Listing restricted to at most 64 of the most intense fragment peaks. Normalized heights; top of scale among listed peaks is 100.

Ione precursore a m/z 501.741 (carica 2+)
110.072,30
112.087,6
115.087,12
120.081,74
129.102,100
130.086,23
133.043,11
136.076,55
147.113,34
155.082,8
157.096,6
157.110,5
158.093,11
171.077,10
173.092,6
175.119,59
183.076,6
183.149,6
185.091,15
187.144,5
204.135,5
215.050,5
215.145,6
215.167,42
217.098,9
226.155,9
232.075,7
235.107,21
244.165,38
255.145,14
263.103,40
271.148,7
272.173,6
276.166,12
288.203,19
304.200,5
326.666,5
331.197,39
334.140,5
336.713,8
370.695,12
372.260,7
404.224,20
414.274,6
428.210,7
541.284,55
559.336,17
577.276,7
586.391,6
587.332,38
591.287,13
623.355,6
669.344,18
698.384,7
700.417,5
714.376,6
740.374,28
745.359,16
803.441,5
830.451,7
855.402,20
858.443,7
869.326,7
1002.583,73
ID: FDAQHQTR
Confidence: 99%
Elemental formula: C42H63N15O14
Matched intensity: 37%
Backbone bonds with an ion: 7 of 7
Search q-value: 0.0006
Protein match: Subtilisin-like protease (BRADI_2g51440v3, A0A0Q3N0I0)
Species: Brachypodium distachyon
Measured neutral mass: 1001.467 Da
Order taken from the database: none
Ion assignments:
110.072,30 imm. H
112.087,6 imm. R-NH3
115.087,12 none
120.081,74 imm. F
129.102,100 none
130.086,23 none
133.043,11 none
136.076,55 none
147.113,34 none
155.082,8 none
157.096,6 none
157.110,5 y1-H2O
158.093,11 y1-NH3
171.077,10 none
173.092,6 none
175.119,59 y1
183.076,6 none
183.149,6 none
185.091,15 none
187.144,5 none
204.135,5 none
215.050,5 none
215.145,6 none
215.167,42 none
217.098,9 none
226.155,9 none
232.075,7 none
235.107,21 a2
244.165,38 none
255.145,14 none
263.103,40 b2
271.148,7 y4 2+
272.173,6 none
276.166,12 y2
288.203,19 none
304.200,5 none
326.666,5 y5-NH3 2+
331.197,39 none
334.140,5 b3
336.713,8 none
370.695,12 y6 2+
372.260,7 none
404.224,20 y3
414.274,6 none
428.210,7 y7 2+
541.284,55 y4
559.336,17 none
577.276,7 none
586.391,6 none
587.332,38 none
591.287,13 none
623.355,6 none
669.344,18 y5
698.384,7 none
700.417,5 none
714.376,6 none
740.374,28 y6
745.359,16 none
803.441,5 none
830.451,7 none
855.402,20 y7
858.443,7 none
869.326,7 none
1002.583,73 none

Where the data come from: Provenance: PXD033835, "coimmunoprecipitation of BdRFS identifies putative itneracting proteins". This sample is of Brachypodium distachyon origin. Experimental condition: material: leaf; health: healthy; extract: co-immunoprecipitation eluate, in-gel trypsin digest. Proteins were proteolysed with trypsin. What were the spectra measured on? Q Exactive HF. These are deconvoluted peaks, so an ion of higher charge, the precursor included, can appear at its 1+ m/z.